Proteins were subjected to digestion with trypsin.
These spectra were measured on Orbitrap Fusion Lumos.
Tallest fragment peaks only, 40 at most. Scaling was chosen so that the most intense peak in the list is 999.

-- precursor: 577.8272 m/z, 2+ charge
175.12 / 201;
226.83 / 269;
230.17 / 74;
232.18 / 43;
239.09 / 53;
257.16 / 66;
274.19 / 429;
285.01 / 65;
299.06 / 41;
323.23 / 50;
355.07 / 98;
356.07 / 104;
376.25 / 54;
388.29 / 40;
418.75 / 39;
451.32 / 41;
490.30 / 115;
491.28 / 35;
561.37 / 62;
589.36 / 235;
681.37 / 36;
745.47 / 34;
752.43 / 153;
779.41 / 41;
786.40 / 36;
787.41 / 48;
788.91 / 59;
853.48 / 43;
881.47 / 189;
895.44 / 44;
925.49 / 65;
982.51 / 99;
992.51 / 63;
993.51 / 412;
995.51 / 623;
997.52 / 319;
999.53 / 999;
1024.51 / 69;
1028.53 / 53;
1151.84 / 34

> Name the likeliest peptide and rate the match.
(tmtpro)-ANVYEVR, almost certain

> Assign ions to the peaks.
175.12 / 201 y1;
226.83 / 269 ?;
230.17 / 74 ?;
232.18 / 43 ?;
239.09 / 53 ?;
257.16 / 66 y2-NH3;
274.19 / 429 y2;
285.01 / 65 ?;
299.06 / 41 ?;
323.23 / 50 ?;
355.07 / 98 ?;
356.07 / 104 ?;
376.25 / 54 b1;
388.29 / 40 ?;
418.75 / 39 ?;
451.32 / 41 ?;
490.30 / 115 b2;
491.28 / 35 ?;
561.37 / 62 a3;
589.36 / 235 b3;
681.37 / 36 ?;
745.47 / 34 ?;
752.43 / 153 b4;
779.41 / 41 ?;
786.40 / 36 ?;
787.41 / 48 ?;
788.91 / 59 ?;
853.48 / 43 a5;
881.47 / 189 b5;
895.44 / 44 ?;
925.49 / 65 ?;
982.51 / 99 ?;
992.51 / 63 ?;
993.51 / 412 ?;
995.51 / 623 ?;
997.52 / 319 ?;
999.53 / 999 ?;
1024.51 / 69 ?;
1028.53 / 53 ?;
1151.84 / 34 ?

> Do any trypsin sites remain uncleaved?
Zero missed sites.

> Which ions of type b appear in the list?
b1, b2, b3, b4 and b5.